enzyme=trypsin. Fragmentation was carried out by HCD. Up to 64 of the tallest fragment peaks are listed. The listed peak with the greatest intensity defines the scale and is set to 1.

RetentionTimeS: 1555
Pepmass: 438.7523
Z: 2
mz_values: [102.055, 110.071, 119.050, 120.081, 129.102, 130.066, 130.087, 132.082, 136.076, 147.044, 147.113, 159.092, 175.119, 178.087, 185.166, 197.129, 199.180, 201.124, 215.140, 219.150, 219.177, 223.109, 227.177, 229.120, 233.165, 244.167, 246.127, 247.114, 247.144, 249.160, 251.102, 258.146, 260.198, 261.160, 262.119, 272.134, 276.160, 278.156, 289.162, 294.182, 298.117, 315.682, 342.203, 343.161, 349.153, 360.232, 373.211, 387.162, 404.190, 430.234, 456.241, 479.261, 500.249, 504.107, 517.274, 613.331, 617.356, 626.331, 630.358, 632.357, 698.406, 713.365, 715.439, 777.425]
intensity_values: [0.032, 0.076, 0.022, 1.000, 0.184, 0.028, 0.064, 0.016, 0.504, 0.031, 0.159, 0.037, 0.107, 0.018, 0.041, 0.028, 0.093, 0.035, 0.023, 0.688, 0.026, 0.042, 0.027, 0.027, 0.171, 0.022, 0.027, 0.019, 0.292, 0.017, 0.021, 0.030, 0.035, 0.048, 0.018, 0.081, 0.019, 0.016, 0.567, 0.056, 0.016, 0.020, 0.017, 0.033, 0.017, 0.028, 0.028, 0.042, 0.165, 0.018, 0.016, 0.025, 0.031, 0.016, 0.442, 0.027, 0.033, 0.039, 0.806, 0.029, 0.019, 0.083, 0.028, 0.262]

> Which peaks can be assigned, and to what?
y1	175.119
y2	289.162
y3	404.190
y4	517.274
y5	630.358
y5++	315.682
y6	777.425
b2	247.144
b3	360.232
y2-NH3	272.134
y3-NH3	387.162
y4-NH3	500.249
y5-NH3	613.331
a2	219.150
p-NH3++	430.234
internal II-CO	199.180
internal ID-CO	201.124
internal II	227.177
internal ID	229.120
internal FI-CO	233.165
internal FI	261.160
internal IID	342.203
internal IDN	343.161
Imm-F	120.081

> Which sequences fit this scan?
VFIIDNR
Conf.: 0.99
Not ruled out: none close

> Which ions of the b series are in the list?
b2 and b3.

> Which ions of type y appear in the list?
y1, y2, y3, y4, y5 and y6.

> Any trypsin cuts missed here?
It has none.